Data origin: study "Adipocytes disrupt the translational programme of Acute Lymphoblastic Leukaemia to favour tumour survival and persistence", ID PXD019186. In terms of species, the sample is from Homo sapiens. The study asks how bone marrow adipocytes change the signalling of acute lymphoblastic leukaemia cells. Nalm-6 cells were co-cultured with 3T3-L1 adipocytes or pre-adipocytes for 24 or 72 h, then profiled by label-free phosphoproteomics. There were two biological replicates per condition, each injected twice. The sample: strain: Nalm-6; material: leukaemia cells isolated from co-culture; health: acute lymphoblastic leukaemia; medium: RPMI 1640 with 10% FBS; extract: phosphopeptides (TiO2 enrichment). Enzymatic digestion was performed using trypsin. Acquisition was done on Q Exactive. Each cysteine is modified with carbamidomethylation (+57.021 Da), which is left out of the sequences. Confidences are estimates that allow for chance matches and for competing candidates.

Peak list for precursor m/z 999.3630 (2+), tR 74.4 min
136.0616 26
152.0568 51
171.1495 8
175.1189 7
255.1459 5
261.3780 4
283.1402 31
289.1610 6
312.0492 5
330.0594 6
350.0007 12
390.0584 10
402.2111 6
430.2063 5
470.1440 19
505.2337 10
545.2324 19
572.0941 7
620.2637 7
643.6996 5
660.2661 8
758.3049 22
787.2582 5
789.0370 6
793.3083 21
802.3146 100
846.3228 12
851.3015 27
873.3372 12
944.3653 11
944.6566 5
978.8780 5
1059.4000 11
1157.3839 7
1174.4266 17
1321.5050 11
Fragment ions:
  175.1189 y1
  289.1610 y2
  505.2337 y4
  620.2637 y5
  787.2582 y6
  1157.3839 y10-H3PO4
  851.3015 y15-H3PO4++
  171.1495 a2
Assignment: VVPGQFDDADS[Phospho]S[Phospho]DSENR - 90%
PTMs: phosphorylation on S11 and phosphorylation on S12
Molecular formula: C74H114N22O39P2
Precursor error: +1.3 ppm
Share of listed intensity explained: 14%
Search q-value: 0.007
Organism: Homo sapiens
Neutral mass: 1996.711 Da